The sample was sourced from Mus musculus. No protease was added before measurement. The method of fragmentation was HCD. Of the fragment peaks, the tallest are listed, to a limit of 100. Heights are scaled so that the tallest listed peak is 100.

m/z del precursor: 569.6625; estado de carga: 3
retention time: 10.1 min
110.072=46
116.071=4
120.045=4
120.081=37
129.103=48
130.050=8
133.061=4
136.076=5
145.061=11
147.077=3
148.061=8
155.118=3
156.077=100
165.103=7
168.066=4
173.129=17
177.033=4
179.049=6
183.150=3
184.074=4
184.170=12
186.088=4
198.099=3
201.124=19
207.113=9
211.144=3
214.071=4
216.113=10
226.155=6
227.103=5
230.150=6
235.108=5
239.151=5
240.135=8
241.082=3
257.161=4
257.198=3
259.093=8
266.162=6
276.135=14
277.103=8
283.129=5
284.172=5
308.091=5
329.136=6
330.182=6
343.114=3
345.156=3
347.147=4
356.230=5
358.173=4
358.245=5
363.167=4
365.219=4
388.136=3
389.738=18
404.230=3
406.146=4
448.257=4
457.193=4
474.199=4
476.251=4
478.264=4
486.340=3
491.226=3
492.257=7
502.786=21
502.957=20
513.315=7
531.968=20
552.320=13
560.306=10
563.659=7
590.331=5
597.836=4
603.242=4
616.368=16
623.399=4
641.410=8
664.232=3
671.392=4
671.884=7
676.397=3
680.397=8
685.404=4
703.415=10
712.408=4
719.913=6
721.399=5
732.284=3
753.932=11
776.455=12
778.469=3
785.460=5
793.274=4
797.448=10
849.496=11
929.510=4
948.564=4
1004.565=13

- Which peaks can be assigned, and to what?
  y1+	156.077
H immonium	110.072
F immonium	120.081
y8++	502.786
y13+++	531.968
y12+++	502.957
b2+	201.124
y6++	389.738
a2+	173.129
y10++	616.368
int. FQ	276.135
y8+	1004.565
y9++	552.320
b13++	776.455
y12++	753.932
y13++	797.448
b6+	703.415
int. SF-CO	207.113
y5+	641.410
y11++	680.397
y4+	513.315
y11-NH3++	671.884
parent-H2O+++	563.659
int. PEHK	492.257
b3-H2O+	330.182
y2-H2O+	266.162
int. KT	230.150
int. KTK	358.245
int. SF	235.108
int. QKV	356.230
int. PEHKTK	721.399
int. PE	227.103
y2+	284.172
y5-H2O+	623.399
y4++	257.161
b4+	476.251
b10++	597.836
b6-H2O+	685.404
y11-H2O++	671.392
int. SFQ	363.167
a4+	448.257
b8+	929.510
b12++	712.408
y6+	778.469
int. FQK	404.230
int. KK	257.198
int. KTKK	486.340
int. SFQ-H2O	345.156

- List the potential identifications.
  LSFQKVPEHKTKKH (confidence 99%)